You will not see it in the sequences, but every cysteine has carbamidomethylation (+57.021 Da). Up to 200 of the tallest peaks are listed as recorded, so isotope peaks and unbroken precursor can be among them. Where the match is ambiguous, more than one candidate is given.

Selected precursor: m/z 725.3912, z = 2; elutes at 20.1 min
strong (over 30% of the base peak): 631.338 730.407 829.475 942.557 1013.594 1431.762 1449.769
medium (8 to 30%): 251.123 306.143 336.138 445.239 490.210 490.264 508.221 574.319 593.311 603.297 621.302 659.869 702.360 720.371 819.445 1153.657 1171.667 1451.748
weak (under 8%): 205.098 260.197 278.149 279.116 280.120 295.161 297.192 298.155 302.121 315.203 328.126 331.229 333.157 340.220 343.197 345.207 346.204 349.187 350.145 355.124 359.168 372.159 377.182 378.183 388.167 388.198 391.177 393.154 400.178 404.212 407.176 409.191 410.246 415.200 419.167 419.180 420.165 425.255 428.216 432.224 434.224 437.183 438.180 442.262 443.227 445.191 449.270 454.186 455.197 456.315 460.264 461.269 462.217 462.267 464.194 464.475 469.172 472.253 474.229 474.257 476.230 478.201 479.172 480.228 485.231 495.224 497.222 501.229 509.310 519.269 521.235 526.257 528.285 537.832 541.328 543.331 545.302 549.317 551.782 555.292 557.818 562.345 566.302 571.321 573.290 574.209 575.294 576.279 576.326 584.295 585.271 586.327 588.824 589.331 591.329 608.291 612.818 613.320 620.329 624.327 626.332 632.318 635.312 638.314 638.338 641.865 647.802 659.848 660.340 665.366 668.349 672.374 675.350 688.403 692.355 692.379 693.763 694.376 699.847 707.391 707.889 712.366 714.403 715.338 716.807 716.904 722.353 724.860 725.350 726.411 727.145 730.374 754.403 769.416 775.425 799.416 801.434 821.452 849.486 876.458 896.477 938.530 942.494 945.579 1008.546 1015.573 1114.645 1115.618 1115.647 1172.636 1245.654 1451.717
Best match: MFGTALVVGNEAIK [almost certain]
Elemental formula: C65H108N16O19S | Calculated monoisotopic mass: 1448.7697 Da | Precursor error: -1.3 ppm | Explained intensity: 61% | Backbone bonds with an ion: 11 of 13 | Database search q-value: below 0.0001 | From protein: Phosphate acetyltransferase (Amuc_1428, B2UKX7) | Residues: 337-350 | Precursor neutral mass: 1448.768 Da
Assigned peaks: 730.41 -> y7, 829.48 -> y8, 631.34 -> y6, 1449.77 -> parent, 942.56 -> y9, 1013.59 -> y10, 508.22 -> b5, 621.30 -> b6, 720.37 -> b7, 251.12 -> a2, 603.30 -> b6-H2O, 1171.67 -> y12, 593.31 -> a6, 490.21 -> b5-H2O, 1153.66 -> y12-H2O, 336.14 -> b3, 819.45 -> b8, 702.36 -> b7-H2O, 306.14 -> int(FGT), 659.87 -> y13++, 574.32 -> y5, 377.18 -> int(FGTA), 801.43 -> b8-H2O, 419.18 -> b4-H2O, 437.18 -> b4, 692.38 -> a7, 260.20 -> y2, 400.18 -> int(VGNE), 331.23 -> y3, 279.12 -> b2, 480.23 -> a5, 205.10 -> int(FG), 586.33 -> y12++, 409.19 -> a4, 1114.65 -> y11, 1115.65 -> y11 isotope, 876.46 -> b9, 343.20 -> int(GTAL), 613.32 -> y6-H2O, 557.82 -> y11++, 442.26 -> y4-H2O, 549.32 -> y11-NH3++

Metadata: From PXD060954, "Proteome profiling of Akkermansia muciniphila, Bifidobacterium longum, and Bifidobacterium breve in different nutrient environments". Sample source (organism): Akkermansia muciniphila ATCC BAA-835. Sample details: strain: ATCC BAA-835; treatment: monoculture; medium: BHI base medium; material: cell pellet; time: 24 h. Protease used: trypsin. The instrument in this experiment was timsTOF Pro.